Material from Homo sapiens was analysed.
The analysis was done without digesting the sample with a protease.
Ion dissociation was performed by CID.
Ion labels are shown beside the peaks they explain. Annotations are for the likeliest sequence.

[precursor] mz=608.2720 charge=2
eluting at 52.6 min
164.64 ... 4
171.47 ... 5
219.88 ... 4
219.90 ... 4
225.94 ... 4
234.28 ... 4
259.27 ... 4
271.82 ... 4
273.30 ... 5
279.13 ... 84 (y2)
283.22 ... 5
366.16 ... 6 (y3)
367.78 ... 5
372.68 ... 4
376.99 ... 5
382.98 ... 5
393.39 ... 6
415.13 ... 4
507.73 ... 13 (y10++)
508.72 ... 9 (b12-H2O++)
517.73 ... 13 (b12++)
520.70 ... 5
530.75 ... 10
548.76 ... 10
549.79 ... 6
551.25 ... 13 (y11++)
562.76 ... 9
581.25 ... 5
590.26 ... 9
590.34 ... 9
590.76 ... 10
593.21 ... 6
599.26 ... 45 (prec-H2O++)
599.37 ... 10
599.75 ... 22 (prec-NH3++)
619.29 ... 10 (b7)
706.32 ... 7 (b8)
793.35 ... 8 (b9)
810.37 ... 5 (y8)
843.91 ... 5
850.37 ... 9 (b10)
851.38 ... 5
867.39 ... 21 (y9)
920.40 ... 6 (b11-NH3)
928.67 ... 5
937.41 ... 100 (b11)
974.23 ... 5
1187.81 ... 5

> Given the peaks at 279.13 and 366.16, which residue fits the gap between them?
The spacing comes out at 87.03. That corresponds to serine (S), residue mass 87.03.

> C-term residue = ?
Tyrosine (Y).

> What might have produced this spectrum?
#1 GGSFGGRSSGSPY (confident, 99%)